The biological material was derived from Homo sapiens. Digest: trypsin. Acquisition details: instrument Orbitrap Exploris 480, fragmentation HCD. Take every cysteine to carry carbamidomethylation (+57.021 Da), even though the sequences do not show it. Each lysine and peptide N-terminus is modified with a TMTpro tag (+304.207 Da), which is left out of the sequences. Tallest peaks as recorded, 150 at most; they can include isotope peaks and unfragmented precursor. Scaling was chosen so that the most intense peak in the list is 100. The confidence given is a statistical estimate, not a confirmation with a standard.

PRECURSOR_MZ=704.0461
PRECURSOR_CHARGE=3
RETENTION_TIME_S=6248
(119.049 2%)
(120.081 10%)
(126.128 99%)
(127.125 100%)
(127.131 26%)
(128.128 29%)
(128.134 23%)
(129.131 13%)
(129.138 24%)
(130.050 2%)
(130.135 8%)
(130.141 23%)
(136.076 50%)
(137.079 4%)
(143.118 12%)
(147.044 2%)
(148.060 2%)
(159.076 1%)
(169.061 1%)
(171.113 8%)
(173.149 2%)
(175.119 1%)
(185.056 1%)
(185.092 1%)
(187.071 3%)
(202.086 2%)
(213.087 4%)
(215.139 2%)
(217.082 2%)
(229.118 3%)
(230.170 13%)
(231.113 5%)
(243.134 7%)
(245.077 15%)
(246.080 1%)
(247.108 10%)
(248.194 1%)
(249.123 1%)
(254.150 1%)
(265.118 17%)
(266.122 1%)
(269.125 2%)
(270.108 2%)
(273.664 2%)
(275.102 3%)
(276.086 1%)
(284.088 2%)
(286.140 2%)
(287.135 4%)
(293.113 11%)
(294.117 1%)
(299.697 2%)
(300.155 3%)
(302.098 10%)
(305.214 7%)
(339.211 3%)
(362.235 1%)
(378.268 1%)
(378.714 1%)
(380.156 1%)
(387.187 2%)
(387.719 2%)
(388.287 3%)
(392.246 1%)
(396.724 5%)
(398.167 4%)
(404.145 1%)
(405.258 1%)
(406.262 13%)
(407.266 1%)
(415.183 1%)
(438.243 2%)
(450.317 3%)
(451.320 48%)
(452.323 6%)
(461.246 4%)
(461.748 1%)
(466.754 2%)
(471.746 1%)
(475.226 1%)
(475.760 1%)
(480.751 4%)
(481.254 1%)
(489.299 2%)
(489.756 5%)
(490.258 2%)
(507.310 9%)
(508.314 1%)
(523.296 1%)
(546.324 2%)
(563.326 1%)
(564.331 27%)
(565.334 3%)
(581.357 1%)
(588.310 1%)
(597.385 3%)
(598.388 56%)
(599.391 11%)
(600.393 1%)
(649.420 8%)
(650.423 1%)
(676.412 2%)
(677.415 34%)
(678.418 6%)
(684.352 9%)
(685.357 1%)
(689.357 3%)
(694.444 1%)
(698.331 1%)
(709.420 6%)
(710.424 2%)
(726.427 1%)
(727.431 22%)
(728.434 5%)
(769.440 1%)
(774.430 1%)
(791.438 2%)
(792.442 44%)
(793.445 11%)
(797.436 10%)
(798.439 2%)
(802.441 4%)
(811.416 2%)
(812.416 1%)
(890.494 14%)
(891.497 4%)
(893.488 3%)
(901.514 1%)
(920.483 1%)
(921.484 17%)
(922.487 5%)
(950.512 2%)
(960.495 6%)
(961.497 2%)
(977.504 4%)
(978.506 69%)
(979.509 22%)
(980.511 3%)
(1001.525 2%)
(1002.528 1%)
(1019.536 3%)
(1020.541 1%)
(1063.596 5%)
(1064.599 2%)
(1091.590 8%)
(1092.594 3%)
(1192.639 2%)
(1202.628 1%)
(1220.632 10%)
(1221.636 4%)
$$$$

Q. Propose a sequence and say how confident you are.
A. TTGLDEGLEYEFK
How sure: very strong
Other candidates: none

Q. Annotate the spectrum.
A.
- 120.08: imm F
- 126.13: tag reporter
- 127.13: tag reporter
- 127.13: tag reporter
- 128.13: tag reporter
- 128.13: tag reporter
- 129.13: tag reporter
- 129.14: tag reporter
- 130.14: tag reporter
- 130.14: tag reporter
- 136.08: imm Y
- 137.08: imm Y iso1
- 143.12: int GL-CO
- 159.08: int TG
- 169.06: int EG-H2O
- 171.11: int GL
- 187.07: int EG
- 215.14: int LE-CO
- 217.08: int DE-CO
- 229.12: int LD
- 243.13: int LE
- 245.08: int DE
- 246.08: int DE iso1
- 265.12: int EY-CO
- 266.12: int EY-CO iso1
- 275.10: int EY-H2O
- 284.09: int DEG-H2O
- 286.14: int GLD
- 293.11: int EY
- 294.12: int EY iso1
- 299.70: y2^2
- 300.16: int EGL
- 302.10: int DEG
- 305.21: whole tag
- 378.27: a1
- 387.19: int TGLD
- 406.26: b1
- 407.27: b1 iso1
- 415.18: int GLDE
- 451.32: y1
- 452.32: y1 iso1
- 489.30: b2-H2O
- 507.31: b2
- 508.31: b2 iso1
- 546.32: b3-H2O
- 564.33: b3
- 565.33: b3 iso1
- 581.36: y2-NH3
- 598.39: y2
- 599.39: y2 iso1
- 600.39: y2 iso2
- 649.42: a4
- 650.42: a4 iso1
- 677.42: b4
- 678.42: b4 iso1
- 709.42: y3-H2O
- 710.42: y3-H2O iso1
- 727.43: y3
- 728.43: y3 iso1
- 774.43: b5-H2O
- 792.44: b5
- 793.45: b5 iso1
- 890.49: y4
- 891.50: y4 iso1
- 893.49: a6
- 921.48: b6
- 922.49: b6 iso1
- 950.51: a7
- 960.50: b7-H2O
- 961.50: b7-H2O iso1
- 978.51: b7
- 979.51: b7 iso1
- 980.51: b7 iso2
- 1001.53: y5-H2O
- 1002.53: y5-H2O iso1
- 1019.54: y5
- 1020.54: y5 iso1
- 1063.60: a8
- 1064.60: a8 iso1
- 1091.59: b8
- 1092.59: b8 iso1
- 1192.64: a9
- 1202.63: b9-H2O
- 1220.63: b9
- 1221.64: b9 iso1

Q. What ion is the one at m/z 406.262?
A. m/z 406.262 represents b1, namely the first residue (T), charge 1+.

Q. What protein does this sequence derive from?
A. Titin (TTN, Q8WZ42), residues 25493 to 25505.

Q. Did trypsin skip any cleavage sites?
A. None were missed.